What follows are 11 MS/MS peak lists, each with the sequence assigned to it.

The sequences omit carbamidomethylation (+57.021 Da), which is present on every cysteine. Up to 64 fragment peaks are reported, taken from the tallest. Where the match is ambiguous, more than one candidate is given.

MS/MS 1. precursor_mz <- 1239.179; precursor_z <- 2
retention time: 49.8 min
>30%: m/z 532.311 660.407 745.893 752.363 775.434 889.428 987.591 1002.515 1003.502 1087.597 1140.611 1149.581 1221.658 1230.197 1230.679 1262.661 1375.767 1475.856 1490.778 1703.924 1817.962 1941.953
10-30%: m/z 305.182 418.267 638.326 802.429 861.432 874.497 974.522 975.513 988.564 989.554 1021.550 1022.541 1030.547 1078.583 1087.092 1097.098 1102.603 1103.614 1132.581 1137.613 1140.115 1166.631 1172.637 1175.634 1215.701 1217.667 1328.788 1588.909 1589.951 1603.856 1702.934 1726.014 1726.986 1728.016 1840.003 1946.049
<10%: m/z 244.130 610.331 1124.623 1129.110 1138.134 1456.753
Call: VVSGGTHNHLFLLDLVDKNLTGK
Assignment confidence: 0.99
Fragment ions:
- 244.130: internal DK
- 305.182: y3
- 418.267: y4
- 532.311: y5
- 610.331: a7
- 638.326: b7
- 660.407: y6
- 745.893: b14++
- 752.363: b8
- 775.434: y7
- 802.429: b15++
- 861.432: a9
- 874.497: y8
- 889.428: b9
- 974.522: a10
- 987.591: y9
- 1002.515: b10
- 1021.550: b19-H2O++
- 1030.547: b19++
- 1078.583: b20-NH3++
- 1087.092: b20++
- 1087.597: y20-H2O++
- 1102.603: y10
- 1103.614: y10 isotope
- 1129.110: b21-NH3++
- 1137.613: b21++
- 1140.115: y21++
- 1140.611: y21++ isotope
- 1149.581: b11
- 1215.701: y11
- 1230.197: precursor-H2O++
- 1230.679: precursor-NH3++
- 1262.661: b12
- 1328.788: y12
- 1375.767: b13
- 1475.856: y13
- 1490.778: b14
- 1588.909: y14
- 1603.856: b15
- 1702.934: b16
- 1703.924: b16 isotope
- 1726.014: y15
- 1817.962: b17
- 1840.003: y16
- 1946.049: b18

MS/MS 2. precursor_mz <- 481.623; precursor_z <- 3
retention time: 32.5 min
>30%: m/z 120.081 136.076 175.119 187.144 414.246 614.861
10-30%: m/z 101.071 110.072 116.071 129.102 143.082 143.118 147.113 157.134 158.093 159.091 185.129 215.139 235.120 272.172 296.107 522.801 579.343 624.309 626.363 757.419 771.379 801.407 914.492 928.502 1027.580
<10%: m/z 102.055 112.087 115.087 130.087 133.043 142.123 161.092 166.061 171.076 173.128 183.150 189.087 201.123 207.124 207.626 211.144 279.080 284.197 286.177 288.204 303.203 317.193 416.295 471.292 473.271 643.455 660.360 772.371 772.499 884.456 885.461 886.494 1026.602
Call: TIALVYRPGSPLR
Assignment confidence: 0.99
Fragment ions:
- 112.087: Imm-R-NH3
- 136.076: Imm-Y
- 157.134: internal IA-CO
- 158.093: y1-NH3
- 175.119: y1
- 183.150: internal PL-CO
- 185.129: internal IA
- 187.144: a2
- 211.144: internal PL
- 215.139: b2
- 284.197: internal ALV
- 286.177: b3
- 288.204: y2
- 473.271: y8++
- 522.801: y9++
- 579.343: y10++
- 614.861: y11++
- 626.363: y6
- 928.502: y8-NH3

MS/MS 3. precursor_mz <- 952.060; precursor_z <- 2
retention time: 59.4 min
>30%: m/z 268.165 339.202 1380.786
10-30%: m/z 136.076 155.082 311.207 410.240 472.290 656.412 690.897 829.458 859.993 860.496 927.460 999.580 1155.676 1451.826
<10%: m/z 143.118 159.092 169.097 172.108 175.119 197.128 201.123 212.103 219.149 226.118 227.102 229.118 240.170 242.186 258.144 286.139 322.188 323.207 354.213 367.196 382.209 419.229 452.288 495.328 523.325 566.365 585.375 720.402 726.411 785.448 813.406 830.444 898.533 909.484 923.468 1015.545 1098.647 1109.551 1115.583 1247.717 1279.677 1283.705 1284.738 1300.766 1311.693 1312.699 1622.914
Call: ALPGLAPQGVTIEALPSIR
Assignment confidence: 0.99
Fragment ions:
- 155.082: internal PG
- 169.097: internal AP
- 175.119: y1
- 201.123: internal VT
- 226.118: internal PQ
- 258.144: internal GVT
- 268.165: internal LPG
- 311.207: a4
- 339.202: b4
- 382.209: internal PQGV
- 410.240: internal LAPQ
- 452.288: b5
- 472.290: y4
- 495.328: a6
- 523.325: b6
- 585.375: y5
- 656.412: y6
- 690.897: y13++
- 726.411: y14++
- 785.448: y7
- 859.993: y17++
- 860.496: y17++ isotope
- 898.533: y8
- 999.580: y9
- 1098.647: y10
- 1155.676: y11
- 1247.717: b13
- 1380.786: y13
- 1451.826: y14

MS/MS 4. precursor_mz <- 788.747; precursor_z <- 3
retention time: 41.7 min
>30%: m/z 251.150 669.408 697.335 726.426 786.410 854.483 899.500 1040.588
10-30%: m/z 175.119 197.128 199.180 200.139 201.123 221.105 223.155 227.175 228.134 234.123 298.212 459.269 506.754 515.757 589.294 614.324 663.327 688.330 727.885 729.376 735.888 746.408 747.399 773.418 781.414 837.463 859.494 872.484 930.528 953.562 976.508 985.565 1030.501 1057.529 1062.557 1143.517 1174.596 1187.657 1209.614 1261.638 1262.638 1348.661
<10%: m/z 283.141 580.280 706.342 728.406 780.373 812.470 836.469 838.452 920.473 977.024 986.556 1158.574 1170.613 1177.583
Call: LHTLNHQGEFFSVQGPLNIGR
Assignment confidence: 0.99
Fragment ions:
- 175.119: y1
- 200.139: internal LN-CO
- 223.155: a2
- 228.134: internal LN
- 251.150: b2
- 283.141: internal QGP
- 459.269: y4
- 506.754: b9-H2O++
- 515.757: b9++
- 580.280: b10-H2O++
- 589.294: b10++
- 669.408: y6
- 697.335: b12-H2O++
- 706.342: b12++
- 726.426: y7
- 837.463: y8-NH3
- 854.483: y8
- 953.562: y9
- 1030.501: b9
- 1040.588: y10
- 1057.529: y19++
- 1170.613: y11-NH3
- 1177.583: b10
- 1187.657: y11

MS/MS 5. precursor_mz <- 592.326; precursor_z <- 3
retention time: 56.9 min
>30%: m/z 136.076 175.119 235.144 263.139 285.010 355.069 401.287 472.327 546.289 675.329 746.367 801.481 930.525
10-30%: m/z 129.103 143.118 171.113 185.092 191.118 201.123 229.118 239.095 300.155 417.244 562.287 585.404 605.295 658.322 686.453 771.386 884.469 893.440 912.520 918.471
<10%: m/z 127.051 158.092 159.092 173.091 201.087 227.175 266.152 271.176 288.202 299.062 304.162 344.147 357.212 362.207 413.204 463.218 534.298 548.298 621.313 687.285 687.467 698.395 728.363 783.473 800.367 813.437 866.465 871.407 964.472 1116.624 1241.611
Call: VYVAEPSVEDTIAILR
Assignment confidence: 0.99
Fragment ions:
- 136.076: Imm-Y
- 143.118: internal VA-CO
- 158.092: y1-NH3
- 171.113: internal VA
- 173.091: internal AE-CO
- 175.119: y1
- 185.092: internal PS
- 201.087: internal AE
- 201.123: internal VE-CO
- 227.175: internal IL
- 229.118: internal VE
- 235.144: a2
- 263.139: b2
- 271.176: y2-NH3
- 288.202: y2
- 300.155: internal VAE
- 344.147: internal VED
- 362.207: b3
- 401.287: y3
- 413.204: internal EPSV
- 463.218: internal YVAE
- 472.327: y4
- 562.287: b5
- 585.404: y5
- 686.453: y6
- 728.363: b7-H2O
- 746.367: b7
- 783.473: y7-H2O
- 801.481: y7
- 912.520: y8-H2O
- 930.525: y8
- 1116.624: y10

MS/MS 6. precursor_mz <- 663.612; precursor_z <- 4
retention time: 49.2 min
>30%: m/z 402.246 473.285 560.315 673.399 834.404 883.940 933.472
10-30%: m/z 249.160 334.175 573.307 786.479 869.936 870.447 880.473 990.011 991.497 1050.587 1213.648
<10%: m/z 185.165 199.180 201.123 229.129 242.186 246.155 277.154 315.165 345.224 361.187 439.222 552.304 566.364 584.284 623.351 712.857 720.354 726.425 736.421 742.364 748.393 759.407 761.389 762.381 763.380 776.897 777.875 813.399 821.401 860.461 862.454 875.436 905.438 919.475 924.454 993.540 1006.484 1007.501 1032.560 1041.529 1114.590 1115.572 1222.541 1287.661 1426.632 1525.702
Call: IKGFSGEDATPALHGADVVLISAGVAR
Assignment confidence: 0.99
Fragment ions:
- 201.123: internal IS
- 229.129: y2-NH3
- 242.186: b2
- 246.155: y2
- 315.165: internal SAGV
- 345.224: y3
- 402.246: y4
- 473.285: y5
- 560.315: y6
- 573.307: b6-NH3
- 673.399: y7
- 712.857: b14++
- 776.897: b16++
- 786.479: y8
- 834.404: b8
- 875.436: b18-NH3++
- 883.940: b18++
- 905.438: b9
- 933.472: b19++
- 990.011: b20++
- 1006.484: b10
- 1287.661: b13

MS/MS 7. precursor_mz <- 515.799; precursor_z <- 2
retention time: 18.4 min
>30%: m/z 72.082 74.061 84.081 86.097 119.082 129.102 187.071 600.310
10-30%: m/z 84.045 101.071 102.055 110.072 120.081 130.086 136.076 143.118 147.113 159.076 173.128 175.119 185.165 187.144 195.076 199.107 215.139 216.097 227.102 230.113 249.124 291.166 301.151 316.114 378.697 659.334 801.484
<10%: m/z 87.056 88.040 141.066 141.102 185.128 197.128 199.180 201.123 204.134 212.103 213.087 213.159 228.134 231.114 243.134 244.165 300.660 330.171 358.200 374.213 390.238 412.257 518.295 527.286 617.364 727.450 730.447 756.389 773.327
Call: TQALVQVSGK
Assignment confidence: 0.99
Fragment ions:
- 72.082: Imm-V
- 74.061: a1
- 84.045: Imm-Q-NH3
- 84.081: Imm-K-NH3
- 86.097: Imm-L/I
- 101.071: Imm-Q
- 129.102: y1-H2O
- 130.086: y1-NH3
- 147.113: y1
- 204.134: y2
- 212.103: b2-H2O
- 213.087: b2-NH3
- 230.113: b2
- 291.166: y3
- 301.151: b3
- 390.238: y4
- 412.257: internal QALV
- 518.295: y5
- 617.364: y6
- 730.447: y7
- 801.484: y8

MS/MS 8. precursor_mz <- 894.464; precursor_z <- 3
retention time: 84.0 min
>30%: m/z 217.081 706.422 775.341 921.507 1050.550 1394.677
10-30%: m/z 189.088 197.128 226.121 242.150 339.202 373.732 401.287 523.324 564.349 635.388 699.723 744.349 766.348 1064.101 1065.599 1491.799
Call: SEVSGANVLVAIFSEQESQAAYLLR
Assignment confidence: 0.90
Fragment ions:
- 189.088: a2
- 217.081: b2
- 401.287: y3
- 564.349: y4
- 635.388: y5
- 706.422: y6
- 744.349: b8
- 921.507: y8
- 1050.550: y9
- 1394.677: y12

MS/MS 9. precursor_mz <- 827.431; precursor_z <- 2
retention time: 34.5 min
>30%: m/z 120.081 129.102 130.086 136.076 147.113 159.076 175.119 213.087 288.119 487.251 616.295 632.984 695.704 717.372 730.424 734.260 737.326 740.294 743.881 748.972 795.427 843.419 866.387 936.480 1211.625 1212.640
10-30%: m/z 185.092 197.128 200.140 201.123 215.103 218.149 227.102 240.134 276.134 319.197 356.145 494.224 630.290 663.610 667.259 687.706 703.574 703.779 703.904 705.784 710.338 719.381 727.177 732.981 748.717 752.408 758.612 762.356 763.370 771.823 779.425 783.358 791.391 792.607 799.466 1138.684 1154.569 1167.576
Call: SAEFDKLM(ox)ANVLTAK
Assignment confidence: 0.90
Fragment ions:
- 120.081: Imm-F
- 129.102: y1-H2O
- 130.086: y1-NH3
- 147.113: y1
- 159.076: b2
- 200.140: y2-H2O
- 201.123: y2-NH3
- 218.149: y2
- 288.119: b3
- 319.197: y3
- 710.338: b13-NH3++
- 791.391: b7
- 795.427: precursor-CH4SO++
- 799.466: y8-CH4SO

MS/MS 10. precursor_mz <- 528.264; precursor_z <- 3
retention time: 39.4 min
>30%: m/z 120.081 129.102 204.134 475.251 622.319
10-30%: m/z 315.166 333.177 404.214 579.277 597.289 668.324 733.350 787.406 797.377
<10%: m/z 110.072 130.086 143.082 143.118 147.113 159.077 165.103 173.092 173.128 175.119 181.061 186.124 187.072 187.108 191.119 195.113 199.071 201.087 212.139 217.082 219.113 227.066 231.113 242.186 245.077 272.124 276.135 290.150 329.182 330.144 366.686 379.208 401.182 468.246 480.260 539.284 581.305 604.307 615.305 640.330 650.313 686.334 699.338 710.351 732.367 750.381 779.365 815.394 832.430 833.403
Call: EDLKEAFQFAAEGK
Assignment confidence: 0.99
Fragment ions:
- 120.081: Imm-F
- 129.102: y1-H2O
- 130.086: y1-NH3
- 143.082: internal AA
- 147.113: y1
- 159.077: internal EG-CO
- 173.092: internal EA-CO
- 186.124: y2-H2O
- 187.072: internal EG
- 187.108: y2-NH3
- 191.119: internal AF-CO
- 201.087: internal EA
- 204.134: y2
- 217.082: a2
- 219.113: internal AF
- 227.066: b2-H2O
- 242.186: internal LK
- 245.077: b2
- 272.124: internal AAE
- 276.135: internal FQ
- 290.150: internal FAA
- 315.166: y3-H2O
- 329.182: internal KEA
- 333.177: y3
- 366.686: y7-H2O++
- 404.214: y4
- 468.246: b4-H2O
- 475.251: y5
- 597.289: b5-H2O
- 604.307: y6-H2O
- 622.319: y6
- 668.324: b6-H2O
- 686.334: b6
- 732.367: y7-H2O
- 733.350: y7-NH3
- 750.381: y7
- 815.394: b7-H2O
- 833.403: b7

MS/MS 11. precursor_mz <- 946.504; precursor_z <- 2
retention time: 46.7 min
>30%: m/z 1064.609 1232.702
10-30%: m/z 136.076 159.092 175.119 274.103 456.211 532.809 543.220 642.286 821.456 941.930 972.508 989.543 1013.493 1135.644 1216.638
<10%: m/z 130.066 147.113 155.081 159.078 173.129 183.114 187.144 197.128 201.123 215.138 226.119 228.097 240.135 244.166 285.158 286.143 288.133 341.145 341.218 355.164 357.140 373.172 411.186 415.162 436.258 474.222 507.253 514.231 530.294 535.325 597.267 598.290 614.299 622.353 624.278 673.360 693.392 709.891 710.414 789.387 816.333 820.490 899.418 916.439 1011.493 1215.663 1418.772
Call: SGEVTWPAPPIQVSAQPK
Assignment confidence: 0.99
Fragment ions:
- 147.113: y1
- 159.078: internal SA
- 159.092: Imm-W
- 173.129: internal VT-CO
- 183.114: internal VT-H2O
- 201.123: internal VT
- 226.119: internal QP
- 244.166: y2
- 274.103: b3
- 288.133: internal TW
- 341.218: internal IQV
- 355.164: b4-H2O
- 373.172: b4
- 436.258: internal PPIQ
- 456.211: b5-H2O
- 474.222: b5
- 530.294: y5
- 532.809: y10++
- 535.325: internal PPIQV
- 622.353: internal PPIQVS
- 642.286: b6-H2O
- 709.891: y13++
- 1064.609: y10
- 1135.644: y11
- 1215.663: y12-NH3
- 1232.702: y12
- 1418.772: y13

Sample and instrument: Proteins were proteolysed with trypsin. Instrument and fragmentation method: Q Exactive HF, HCD.